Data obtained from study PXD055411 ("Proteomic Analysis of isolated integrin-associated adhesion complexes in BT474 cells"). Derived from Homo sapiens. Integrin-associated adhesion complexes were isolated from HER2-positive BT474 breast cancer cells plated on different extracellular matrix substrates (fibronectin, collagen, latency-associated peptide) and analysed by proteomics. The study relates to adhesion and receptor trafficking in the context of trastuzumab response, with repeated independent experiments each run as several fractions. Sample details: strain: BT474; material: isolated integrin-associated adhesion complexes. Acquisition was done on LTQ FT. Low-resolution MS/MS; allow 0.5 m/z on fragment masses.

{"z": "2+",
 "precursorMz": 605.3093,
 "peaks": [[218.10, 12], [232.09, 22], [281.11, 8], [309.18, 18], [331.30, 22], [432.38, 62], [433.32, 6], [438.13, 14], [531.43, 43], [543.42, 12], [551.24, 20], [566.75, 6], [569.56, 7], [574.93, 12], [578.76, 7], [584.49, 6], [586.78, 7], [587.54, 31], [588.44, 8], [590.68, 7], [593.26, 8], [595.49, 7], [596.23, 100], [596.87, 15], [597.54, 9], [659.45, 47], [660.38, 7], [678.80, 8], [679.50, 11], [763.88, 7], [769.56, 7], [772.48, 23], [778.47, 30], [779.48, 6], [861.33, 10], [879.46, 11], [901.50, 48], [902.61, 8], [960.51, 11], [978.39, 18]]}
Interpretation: QT[+79.9663]QKP[+15.9949]VTRR
Posterior probability: 75%
Could also be: something unlisted (prob. 25%)
Peaks accounted for:
y2: 331.30
y3: 432.38
y4: 531.43
y6: 772.48
b3: 438.13
b5: 679.50
b6: 778.47
b7: 879.46
p-H2O(2+): 596.23
y3 13C: 433.32
b6 13C: 779.48